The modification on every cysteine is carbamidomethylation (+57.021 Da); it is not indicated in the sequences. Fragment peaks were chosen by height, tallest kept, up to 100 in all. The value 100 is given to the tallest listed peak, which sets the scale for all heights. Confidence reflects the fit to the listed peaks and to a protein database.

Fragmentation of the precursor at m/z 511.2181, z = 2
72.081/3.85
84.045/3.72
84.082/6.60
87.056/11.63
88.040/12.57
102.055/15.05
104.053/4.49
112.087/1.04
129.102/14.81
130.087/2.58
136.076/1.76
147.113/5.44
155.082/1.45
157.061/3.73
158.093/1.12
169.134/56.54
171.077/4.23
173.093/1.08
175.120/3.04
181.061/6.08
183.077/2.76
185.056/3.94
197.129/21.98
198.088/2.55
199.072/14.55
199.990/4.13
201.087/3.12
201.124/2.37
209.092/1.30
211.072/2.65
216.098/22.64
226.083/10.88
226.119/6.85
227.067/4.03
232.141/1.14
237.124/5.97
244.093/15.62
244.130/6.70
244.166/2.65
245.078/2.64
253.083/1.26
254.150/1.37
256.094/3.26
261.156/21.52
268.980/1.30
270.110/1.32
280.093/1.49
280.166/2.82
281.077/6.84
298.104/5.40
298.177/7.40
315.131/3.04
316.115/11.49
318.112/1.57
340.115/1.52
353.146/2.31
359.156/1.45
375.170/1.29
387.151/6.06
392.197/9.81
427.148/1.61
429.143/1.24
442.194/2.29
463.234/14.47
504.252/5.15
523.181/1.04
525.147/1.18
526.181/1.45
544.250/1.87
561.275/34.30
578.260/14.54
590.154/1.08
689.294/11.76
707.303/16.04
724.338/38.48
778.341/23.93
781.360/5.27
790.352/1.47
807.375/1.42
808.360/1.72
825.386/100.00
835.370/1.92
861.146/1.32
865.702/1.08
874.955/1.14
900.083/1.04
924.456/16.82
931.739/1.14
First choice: NEAEDAMNK [0.99]
Molecular formula: C39H64N12O18S
Precursor error: +3.3 ppm
Intensity explained: 40%
Bond coverage: 7 of 8
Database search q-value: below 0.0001
Measured neutral mass: 1020.422 Da
Stretches of unproven order: N1-E2
Ions assigned: 147.113 (y1); 261.156 (y2); 392.197 (y3); 463.234 (y4); 578.260 (y5); 707.303 (y6); 778.341 (y7); 244.093 (b2); 315.131 (b3); 129.102 (y1-H2O); 130.087 (y1-NH3); 244.130 (y2-NH3); 375.170 (y3-NH3); 689.294 (y6-H2O); 226.083 (b2-H2O); 227.067 (b2-NH3); 298.104 (b3-NH3); 427.148 (b4-NH3); 87.056 (a1); 216.098 (a2); 316.115 (internal AED); 318.112 (internal DAM); 387.151 (internal AEDA); 84.045 (immonium E-H2O); 84.082 (immonium K-NH3); 88.040 (immonium D); 102.055 (immonium E); 104.053 (immonium M)

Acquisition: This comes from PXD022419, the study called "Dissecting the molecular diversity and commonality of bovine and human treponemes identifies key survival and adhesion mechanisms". Sample conditions: organism: Treponema phagedenis; material: cell pellet. The proteins were cleaved with trypsin. The mass spectrometer used for acquisition was Q Exactive.